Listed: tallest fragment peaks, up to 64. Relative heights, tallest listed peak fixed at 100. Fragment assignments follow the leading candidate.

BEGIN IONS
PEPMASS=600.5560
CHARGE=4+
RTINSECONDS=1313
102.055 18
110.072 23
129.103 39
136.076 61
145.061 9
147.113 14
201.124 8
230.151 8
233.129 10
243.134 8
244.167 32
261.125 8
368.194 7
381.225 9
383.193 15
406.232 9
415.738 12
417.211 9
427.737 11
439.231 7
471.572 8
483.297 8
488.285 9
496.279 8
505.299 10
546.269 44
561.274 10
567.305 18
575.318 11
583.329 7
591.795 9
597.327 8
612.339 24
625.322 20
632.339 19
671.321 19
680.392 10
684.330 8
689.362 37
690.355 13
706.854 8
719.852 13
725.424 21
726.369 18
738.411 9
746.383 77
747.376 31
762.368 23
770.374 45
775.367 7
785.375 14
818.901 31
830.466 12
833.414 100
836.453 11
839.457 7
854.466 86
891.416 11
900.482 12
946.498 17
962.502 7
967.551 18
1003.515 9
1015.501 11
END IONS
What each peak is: 147.113 y_1 +K; 406.232 y_4 +TSA; 505.299 y_5 +V; 830.466 y_8 +PDI; 415.738 y_8^2+; 561.274 b_9^2+; 671.321 b_11^2+ +YG; 785.375 b_13^2+ +VE; 891.416 b_15^2+ +PD; 129.103 y_1-18; 201.124 y_2-17; 102.055 immonium E; 110.072 immonium H; 136.076 immonium Y
Top hit: TGRFWAHQHYGVEPDIVTSAK
Assignment confidence: high, 90%
Modified residues: none
Formula: C109H159N31O31
Mass error: +5.4 ppm
Organism: Nitratidesulfovibrio vulgaris
Stretches of unproven order: T1-H9, Y10-G11, V12-E13, P14-D15, T18-A20
Probable co-eluting peptide: KTPGVEIEISGGGSGNGIK (3+, m/z 600.66): 230.151 b_2; 483.297 b_5; 488.285 y_5; 575.318 y_6; 612.339 b_6; 632.339 y_7; 689.362 y_8; 725.424 b_7; 746.383 y_9; 833.414 y_10; 854.466 b_8; 946.498 y_11; 967.551 b_9

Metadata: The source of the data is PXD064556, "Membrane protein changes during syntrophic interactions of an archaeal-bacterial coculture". Species listed for the study: Nitratidesulfovibrio vulgaris str. Hildenborough and Methanococcus maripaludis S2. Proteolytic enzyme: trypsin. The mass spectrometer used was Orbitrap Exploris 480, with HCD as the fragmentation method.